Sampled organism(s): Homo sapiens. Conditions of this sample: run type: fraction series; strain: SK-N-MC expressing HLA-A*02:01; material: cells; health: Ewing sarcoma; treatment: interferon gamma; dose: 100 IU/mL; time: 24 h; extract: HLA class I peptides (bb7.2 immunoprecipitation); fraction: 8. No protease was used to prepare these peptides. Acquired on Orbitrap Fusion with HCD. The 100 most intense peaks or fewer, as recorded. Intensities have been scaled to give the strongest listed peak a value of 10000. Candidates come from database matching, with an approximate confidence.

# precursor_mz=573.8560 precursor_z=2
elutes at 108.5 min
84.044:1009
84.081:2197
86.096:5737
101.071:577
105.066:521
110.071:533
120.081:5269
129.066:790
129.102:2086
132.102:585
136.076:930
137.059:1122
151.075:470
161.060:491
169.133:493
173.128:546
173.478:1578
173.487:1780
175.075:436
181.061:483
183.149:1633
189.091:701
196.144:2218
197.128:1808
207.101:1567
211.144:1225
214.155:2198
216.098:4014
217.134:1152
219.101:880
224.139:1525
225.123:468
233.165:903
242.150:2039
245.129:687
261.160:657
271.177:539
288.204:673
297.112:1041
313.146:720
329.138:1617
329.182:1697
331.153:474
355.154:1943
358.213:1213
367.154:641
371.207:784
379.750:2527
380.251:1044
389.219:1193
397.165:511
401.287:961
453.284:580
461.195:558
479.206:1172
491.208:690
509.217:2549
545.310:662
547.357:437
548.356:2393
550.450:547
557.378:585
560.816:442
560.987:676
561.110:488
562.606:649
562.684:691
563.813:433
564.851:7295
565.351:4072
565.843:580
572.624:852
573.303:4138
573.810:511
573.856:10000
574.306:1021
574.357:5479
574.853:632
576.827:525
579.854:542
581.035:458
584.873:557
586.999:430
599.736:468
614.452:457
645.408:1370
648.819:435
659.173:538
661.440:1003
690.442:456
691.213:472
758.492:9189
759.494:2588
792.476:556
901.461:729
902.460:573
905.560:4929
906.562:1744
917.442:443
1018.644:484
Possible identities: {"QLFPLFIRL": "99%"}
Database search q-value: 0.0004 | Protein: Putative serine/threonine-protein phosphatase 4 regulatory subunit 1-like (PPP4R1L, Q9P1A2) | Protein positions: 241-249 | Measured neutral mass: 1145.697 Da | Residues the ladder does not order: none
Identified fragments: Imm-Q-NH3 84.04, Imm-L/I 86.10, a1 101.07, Imm-F 120.08, y1 132.10, int PL-CO 183.15, int PL 211.14, a2 214.16, int FP-CO 217.13, b2-H2O 224.14, b2-NH3 225.12, int LF-CO 233.17, b2 242.15, int FP 245.13, int LF 261.16, y2-NH3 271.18, y2 288.20, int LFP 358.21, b3-H2O 371.21, y6++ 379.75, y6++ 13C 380.25, b3 389.22, y3 401.29, y7++ 453.28, y4 548.36, precursor-H2O++ 564.85, precursor-H2O++ 13C 565.35, precursor++ 573.86, precursor++ 13C 574.36, precursor++ 13C2 574.85, y5 661.44, y6 758.49, y6 13C 759.49, y7 905.56, y7 13C 906.56, y8 1018.64